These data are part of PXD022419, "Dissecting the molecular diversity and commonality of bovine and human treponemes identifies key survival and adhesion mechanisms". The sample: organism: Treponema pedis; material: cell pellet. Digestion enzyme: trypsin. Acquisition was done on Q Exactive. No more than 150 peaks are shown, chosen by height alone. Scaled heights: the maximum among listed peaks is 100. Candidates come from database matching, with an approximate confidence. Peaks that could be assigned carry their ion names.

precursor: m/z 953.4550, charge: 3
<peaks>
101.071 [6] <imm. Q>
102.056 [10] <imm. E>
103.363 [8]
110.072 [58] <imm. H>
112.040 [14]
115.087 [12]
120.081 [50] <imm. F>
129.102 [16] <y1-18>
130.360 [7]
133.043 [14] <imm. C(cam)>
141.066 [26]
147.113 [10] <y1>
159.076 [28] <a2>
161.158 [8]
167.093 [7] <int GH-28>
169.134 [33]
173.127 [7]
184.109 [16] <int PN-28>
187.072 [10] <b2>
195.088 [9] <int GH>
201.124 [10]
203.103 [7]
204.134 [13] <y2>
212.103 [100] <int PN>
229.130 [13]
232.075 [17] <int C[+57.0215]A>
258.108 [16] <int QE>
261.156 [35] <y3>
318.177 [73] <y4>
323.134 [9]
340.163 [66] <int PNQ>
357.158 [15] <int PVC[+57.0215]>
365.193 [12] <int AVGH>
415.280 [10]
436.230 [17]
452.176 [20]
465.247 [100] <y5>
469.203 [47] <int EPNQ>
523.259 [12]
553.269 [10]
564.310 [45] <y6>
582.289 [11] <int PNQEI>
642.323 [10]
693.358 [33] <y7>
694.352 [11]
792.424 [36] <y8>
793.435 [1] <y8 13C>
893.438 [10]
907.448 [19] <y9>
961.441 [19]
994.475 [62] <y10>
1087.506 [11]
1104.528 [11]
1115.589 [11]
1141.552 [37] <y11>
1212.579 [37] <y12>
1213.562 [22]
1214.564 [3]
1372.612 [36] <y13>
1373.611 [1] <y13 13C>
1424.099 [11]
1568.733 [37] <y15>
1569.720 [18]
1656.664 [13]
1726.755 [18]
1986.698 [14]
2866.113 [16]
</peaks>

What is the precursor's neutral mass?
That works out to 2857.343 Da: (m/z − 1.00728) × 3.

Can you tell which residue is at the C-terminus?
Lysine, symbol K.

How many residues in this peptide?
28 amino acid residues.

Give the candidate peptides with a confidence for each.
1. GEPNQEIAVGHASPVC[+57.0215]AFSDVEVFGGGK | high

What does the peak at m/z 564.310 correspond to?
m/z 564.310 is due to y6, that is, the last 6 residues (VFGGGK), charge 1+.

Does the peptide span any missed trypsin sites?
None.

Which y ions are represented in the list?
y1, y2, y3, y4, y5, y6, y7, y8, y9, y10, y11, y12, y13 and y15.

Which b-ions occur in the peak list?
b2.